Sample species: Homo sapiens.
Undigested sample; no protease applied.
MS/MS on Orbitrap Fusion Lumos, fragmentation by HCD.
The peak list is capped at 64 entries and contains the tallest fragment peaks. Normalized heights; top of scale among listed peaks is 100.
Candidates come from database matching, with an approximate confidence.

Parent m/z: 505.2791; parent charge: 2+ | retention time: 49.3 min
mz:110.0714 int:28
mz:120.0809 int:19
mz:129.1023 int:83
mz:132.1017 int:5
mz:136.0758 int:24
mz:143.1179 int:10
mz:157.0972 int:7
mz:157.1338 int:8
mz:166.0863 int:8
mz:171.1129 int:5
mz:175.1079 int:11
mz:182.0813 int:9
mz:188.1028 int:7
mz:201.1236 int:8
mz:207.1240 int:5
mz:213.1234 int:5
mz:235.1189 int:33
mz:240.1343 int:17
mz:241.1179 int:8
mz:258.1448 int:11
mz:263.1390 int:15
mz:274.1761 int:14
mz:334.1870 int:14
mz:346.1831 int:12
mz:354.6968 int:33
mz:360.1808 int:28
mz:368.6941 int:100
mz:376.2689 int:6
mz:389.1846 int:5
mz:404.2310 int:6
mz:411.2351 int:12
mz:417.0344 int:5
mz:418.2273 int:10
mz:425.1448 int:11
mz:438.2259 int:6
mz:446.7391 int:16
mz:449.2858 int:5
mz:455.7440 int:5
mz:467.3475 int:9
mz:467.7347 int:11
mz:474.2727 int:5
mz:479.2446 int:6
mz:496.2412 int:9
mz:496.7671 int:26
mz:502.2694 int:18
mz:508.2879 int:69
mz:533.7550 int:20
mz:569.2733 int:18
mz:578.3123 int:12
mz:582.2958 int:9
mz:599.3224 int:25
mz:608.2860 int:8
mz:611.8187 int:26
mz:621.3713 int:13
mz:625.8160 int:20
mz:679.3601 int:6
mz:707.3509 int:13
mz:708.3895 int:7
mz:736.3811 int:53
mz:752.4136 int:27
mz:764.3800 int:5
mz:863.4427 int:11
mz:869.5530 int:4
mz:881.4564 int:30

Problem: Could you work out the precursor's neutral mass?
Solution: Mass (neutral) 1008.544 Da, computed as (m/z − 1.00728) × 2.

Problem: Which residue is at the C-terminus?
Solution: Valine (V)

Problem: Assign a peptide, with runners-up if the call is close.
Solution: KEMLPHVGV, almost certain, 99%

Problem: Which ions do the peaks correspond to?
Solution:
| m/z | ion |
|---|---|
| 110.0714 | H immonium |
| 157.0972 | y2-H2O |
| 175.1079 | y2 |
| 207.1240 | internal PH-CO |
| 235.1189 | internal PH |
| 240.1343 | b2-H2O |
| 241.1179 | b2-NH3 |
| 258.1448 | b2 |
| 274.1761 | y3 |
| 334.1870 | internal PHV |
| 360.1808 | b6-NH3^2 |
| 368.6941 | b6^2 |
| 389.1846 | b3 |
| 411.2351 | y4 |
| 418.2273 | b7^2 |
| 438.2259 | b8-NH3^2 |
| 446.7391 | b8^2 |
| 474.2727 | a4 |
| 479.2446 | internal MLPH |
| 496.7671 | parent-NH3^2 |
| 502.2694 | b4 |
| 508.2879 | y5 |
| 582.2958 | b5-NH3 |
| 599.3224 | b5 |
| 621.3713 | y6 |
| 708.3895 | a6 |
| 736.3811 | b6 |
| 752.4136 | y7 |
| 863.4427 | y8-H2O |
| 881.4564 | y8 |

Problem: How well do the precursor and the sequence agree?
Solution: Since the calculated m/z is 505.2786, the error works out to +1.0 ppm.